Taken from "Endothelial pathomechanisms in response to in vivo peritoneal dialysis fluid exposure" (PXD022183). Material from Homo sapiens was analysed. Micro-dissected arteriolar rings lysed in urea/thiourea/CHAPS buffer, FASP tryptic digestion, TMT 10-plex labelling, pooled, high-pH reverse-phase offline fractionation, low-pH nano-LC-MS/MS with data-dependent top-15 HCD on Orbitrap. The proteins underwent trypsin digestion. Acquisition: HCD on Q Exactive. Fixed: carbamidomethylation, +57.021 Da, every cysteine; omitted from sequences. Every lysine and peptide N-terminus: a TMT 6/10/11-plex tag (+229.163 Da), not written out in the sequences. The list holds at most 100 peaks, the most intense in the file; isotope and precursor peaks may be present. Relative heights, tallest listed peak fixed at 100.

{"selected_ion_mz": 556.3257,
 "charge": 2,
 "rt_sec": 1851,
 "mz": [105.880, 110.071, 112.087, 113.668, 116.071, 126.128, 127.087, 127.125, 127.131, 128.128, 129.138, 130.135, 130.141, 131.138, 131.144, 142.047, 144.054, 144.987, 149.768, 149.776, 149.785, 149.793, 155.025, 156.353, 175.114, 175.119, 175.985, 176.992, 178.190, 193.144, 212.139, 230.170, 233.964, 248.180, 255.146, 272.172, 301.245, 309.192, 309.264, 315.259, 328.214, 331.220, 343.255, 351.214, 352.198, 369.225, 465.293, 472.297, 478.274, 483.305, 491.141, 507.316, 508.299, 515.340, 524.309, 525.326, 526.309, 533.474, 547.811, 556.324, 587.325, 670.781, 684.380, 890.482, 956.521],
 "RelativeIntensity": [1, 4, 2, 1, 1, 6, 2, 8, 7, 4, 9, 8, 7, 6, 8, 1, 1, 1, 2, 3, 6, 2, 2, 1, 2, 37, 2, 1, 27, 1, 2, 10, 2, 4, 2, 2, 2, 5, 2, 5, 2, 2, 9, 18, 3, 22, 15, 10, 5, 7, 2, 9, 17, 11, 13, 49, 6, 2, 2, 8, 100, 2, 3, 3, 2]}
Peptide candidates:
#1 IEDPPRR (0.95)
Modifications: only the fixed ones | Error: +1.8 ppm | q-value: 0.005 | Species: Homo sapiens | Residues the ladder does not order: none
Fragment annotation: Imm-R-NH3 = 112.087; tag reporter = 126.128; tag reporter = 127.125; tag reporter = 127.131; tag reporter = 128.128; tag reporter = 129.138; tag reporter = 130.135; tag reporter = 130.141; tag reporter = 131.138; tag reporter = 131.144; y1 = 175.119; intact tag = 230.170; a1 = 315.259; y2 = 331.220; b1 = 343.255; int. PPR = 351.214; b2 = 472.297; y4-H2O = 507.316; y4-NH3 = 508.299; y4 = 525.326; precursor-NH3 2+ = 547.811; precursor 2+ = 556.324; b3 = 587.325; b4 = 684.380